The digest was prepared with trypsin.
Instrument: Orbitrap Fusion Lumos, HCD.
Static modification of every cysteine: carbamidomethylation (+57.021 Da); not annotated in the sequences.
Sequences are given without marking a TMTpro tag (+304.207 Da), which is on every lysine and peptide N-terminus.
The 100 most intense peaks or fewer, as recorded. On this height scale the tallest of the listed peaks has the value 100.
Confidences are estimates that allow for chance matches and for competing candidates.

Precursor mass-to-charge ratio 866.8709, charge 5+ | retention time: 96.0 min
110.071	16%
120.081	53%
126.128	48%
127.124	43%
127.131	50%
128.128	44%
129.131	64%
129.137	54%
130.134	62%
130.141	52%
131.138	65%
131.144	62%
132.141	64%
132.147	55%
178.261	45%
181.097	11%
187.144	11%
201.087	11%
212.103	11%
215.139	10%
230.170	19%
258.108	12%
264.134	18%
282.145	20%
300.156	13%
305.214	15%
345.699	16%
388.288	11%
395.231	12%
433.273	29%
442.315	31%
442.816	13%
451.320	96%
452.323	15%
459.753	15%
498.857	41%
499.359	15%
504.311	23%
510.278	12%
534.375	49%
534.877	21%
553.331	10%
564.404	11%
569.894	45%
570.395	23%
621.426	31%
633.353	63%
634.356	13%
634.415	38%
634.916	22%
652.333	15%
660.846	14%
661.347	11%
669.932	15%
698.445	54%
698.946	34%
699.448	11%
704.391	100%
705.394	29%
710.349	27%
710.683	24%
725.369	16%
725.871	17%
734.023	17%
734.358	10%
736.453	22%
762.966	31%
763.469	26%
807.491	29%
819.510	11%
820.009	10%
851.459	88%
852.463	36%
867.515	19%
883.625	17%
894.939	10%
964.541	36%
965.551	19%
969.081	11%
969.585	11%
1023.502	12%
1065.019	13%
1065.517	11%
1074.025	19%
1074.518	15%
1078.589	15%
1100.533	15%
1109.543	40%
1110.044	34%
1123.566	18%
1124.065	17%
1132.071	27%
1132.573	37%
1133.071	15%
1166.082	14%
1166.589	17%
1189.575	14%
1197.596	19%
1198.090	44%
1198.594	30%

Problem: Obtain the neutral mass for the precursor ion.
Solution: 4329.318 Da = 5 × (m/z − 1.00728).

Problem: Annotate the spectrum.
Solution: 451.320 is y1 +K; 883.625 is y2 +K; 442.315 is y2^2; 498.857 is y3^2 +I; 534.375 is y4^2 +A; 569.894 is y5^2 +A; 634.415 is y6^2 +E; 669.932 is y7^2 +A; 698.445 is y8^2 +G; 762.966 is y9^2 +E; 819.510 is y10^2 +L; 969.081 is y13^2 +PTT; 433.273 is b1 +Q; 504.311 is b2 +A; 633.353 is b3 +E; 704.391 is b4 +A; 851.459 is b5 +F; 964.541 is b6 +L; 1078.589 is b7 +N; 1132.071 is b17^2; 1197.596 is b18^2 +M; 1123.566 is b17-NH3^2; 187.144 is int TL-CO; 201.087 is int AE; 215.139 is int TL; 258.108 is int QE; 282.145 is int PTT-H2O; 300.156 is int PTT; 110.071 is H immonium; 120.081 is F immonium; 305.214 is intact tag; 126.128 is tag reporter; 127.124 is tag reporter; 127.131 is tag reporter; 128.128 is tag reporter; 129.131 is tag reporter; 129.137 is tag reporter; 130.134 is tag reporter; 130.141 is tag reporter; 131.138 is tag reporter; 131.144 is tag reporter; 132.141 is tag reporter; 132.147 is tag reporter; 442.816 is y2^2 isotope; 452.323 is y1 isotope; 499.359 is y3^2 isotope; 534.877 is y4^2 isotope; 570.395 is y5^2 isotope; 634.356 is b3 isotope; 634.916 is y6^2 isotope; 698.946 is y8^2 isotope; 699.448 is y8^2 2nd isotope; 705.394 is b4 isotope; 763.469 is y9^2 isotope; 820.009 is y10^2 isotope; 852.463 is b5 isotope; 965.551 is b6 isotope; 969.585 is y13^2 isotope; 1124.065 is b17-NH3^2 isotope; 1132.573 is b17^2 isotope; 1133.071 is b17^2 2nd isotope; 1198.090 is b18^2 isotope; 1198.594 is b18^2 2nd isotope

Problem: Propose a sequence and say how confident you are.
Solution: QAEAFLNNQEYVLAHTEMPTTLEGAEAAIKK, 0.99

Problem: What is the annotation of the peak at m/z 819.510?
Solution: What appears at m/z 819.510 is y10^2, namely the last 10 residues (LEGAEAAIKK), charge 2+.

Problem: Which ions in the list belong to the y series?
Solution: y1, y2, y3, y4, y5, y6, y7, y8, y9, y10 and y13.

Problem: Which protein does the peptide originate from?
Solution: Spectrin beta chain, non-erythrocytic 1 (Sptbn1, Q62261), residues 1180 to 1210.

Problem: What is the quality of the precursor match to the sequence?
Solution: Compared with the calculated m/z (866.8700), the error amounts to +1.0 ppm.